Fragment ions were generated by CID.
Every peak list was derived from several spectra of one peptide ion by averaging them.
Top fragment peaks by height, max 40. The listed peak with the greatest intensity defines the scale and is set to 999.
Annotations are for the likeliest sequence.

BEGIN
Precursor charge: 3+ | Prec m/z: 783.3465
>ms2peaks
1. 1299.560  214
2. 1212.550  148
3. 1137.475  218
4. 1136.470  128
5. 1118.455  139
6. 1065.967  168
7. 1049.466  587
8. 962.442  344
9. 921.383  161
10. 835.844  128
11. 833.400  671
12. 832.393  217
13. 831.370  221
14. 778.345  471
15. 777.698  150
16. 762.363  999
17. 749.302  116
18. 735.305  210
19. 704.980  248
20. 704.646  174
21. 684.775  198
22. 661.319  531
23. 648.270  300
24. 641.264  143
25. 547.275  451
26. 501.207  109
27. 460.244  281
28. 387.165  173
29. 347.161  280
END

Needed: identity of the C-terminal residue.
R, that is, arginine.

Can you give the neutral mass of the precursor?
Using (m/z − 1.00728) × 3, the mass is 2347.018 Da.

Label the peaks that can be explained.
762.363	y7
833.400	y8
661.319	y6
547.275	y5
962.442	y9
648.270	b7
460.244	y4
347.161	y3
735.305	b8
387.165	b4
921.383	b9
1212.550	y11
1118.455	b11-H2O
1136.470	b11
501.207	b6

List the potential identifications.
1. MSPAGGFSWQSYSEATNSLDGR	very strong, 99%

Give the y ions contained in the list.
y3, y4, y5, y6, y7, y8, y9 and y11.

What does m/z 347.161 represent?
The peak at m/z 347.161 comes from y3, that is, the last 3 residues (DGR), charge 1+.